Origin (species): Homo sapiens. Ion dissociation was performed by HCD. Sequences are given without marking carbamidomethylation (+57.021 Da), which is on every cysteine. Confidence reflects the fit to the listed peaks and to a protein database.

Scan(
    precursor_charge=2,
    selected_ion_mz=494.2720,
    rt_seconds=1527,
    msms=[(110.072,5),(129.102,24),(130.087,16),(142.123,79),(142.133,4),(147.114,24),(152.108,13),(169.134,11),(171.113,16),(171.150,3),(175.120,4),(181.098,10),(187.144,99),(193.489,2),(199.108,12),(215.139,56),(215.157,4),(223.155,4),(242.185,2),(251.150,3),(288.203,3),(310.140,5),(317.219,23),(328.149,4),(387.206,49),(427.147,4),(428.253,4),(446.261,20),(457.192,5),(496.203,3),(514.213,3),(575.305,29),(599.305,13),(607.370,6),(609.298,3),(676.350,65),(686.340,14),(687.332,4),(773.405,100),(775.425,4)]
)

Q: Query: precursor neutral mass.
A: Evaluating 2 × (m/z − 1.00728) gives 986.529 Da.

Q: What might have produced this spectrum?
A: ITPTEEGLK
ID confidence: 99%
Other candidates: none

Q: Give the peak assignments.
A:
ion	m/z
y1-H2O	129.102
y1-NH3	130.087
y1	147.114
internal GL	171.113
internal TP-H2O	181.098
a2	187.144
internal TP	199.108
b2	215.139
y2-H2O	242.185
internal PTE-H2O	310.140
y3	317.219
internal PTE	328.149
y7++	387.206
y4-H2O	428.253
y4	446.261
internal PTEE	457.192
internal PTEEG	514.213
y5	575.305
y6	676.350
y7	773.405

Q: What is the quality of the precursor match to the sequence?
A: Referenced to the computed m/z of 494.2715, the error is +1.0 ppm.

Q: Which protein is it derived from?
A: Cytochrome P450 4F12 (CYP4F12, Q9HCS2), residues 67 to 75.

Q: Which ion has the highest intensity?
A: Identity of m/z 773.405: y7 - the last 7 residues (PTEEGLK), charge 1+.

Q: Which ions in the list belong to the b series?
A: b2.